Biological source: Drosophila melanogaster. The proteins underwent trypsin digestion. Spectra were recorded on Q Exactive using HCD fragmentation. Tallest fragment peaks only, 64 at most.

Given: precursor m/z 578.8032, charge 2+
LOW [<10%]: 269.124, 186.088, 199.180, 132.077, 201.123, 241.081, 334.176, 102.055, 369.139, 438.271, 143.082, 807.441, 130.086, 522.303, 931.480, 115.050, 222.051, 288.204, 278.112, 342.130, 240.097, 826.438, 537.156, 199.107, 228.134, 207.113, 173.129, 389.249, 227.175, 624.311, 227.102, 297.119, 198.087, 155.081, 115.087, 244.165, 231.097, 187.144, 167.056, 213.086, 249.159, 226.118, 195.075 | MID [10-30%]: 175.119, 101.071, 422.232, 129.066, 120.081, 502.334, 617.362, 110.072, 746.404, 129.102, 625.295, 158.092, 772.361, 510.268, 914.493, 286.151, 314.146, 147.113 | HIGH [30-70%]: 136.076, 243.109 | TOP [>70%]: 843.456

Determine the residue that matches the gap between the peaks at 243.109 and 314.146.
Gap of 71.037 observed, consistent with residue mass 71.037 for alanine (A).

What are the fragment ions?
843.46 y7 | 243.11 b3 | 175.12 y1 | 101.07 a2 | 422.23 y7^2 | 129.07 b2 | 502.33 y4 | 617.36 y5 | 746.40 y6 | 158.09 y1-NH3 | 914.49 y8 | 286.15 a4 | 314.15 b4 | 186.09 internal AN | 102.06 immonium E | 288.20 y2 | 342.13 internal PED | 826.44 y7-NH3 | 199.11 internal PE-CO | 389.25 y3 | 227.10 internal PE | 297.12 b4-NH3

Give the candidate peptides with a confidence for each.
GANAPEDLTLR (high)

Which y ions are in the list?
y1, y2, y3, y4, y5, y6, y7 and y8.

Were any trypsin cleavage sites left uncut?
Missed sites: 0.

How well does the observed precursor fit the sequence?
Calculation gives m/z 578.8015, hence an error of +3.0 ppm.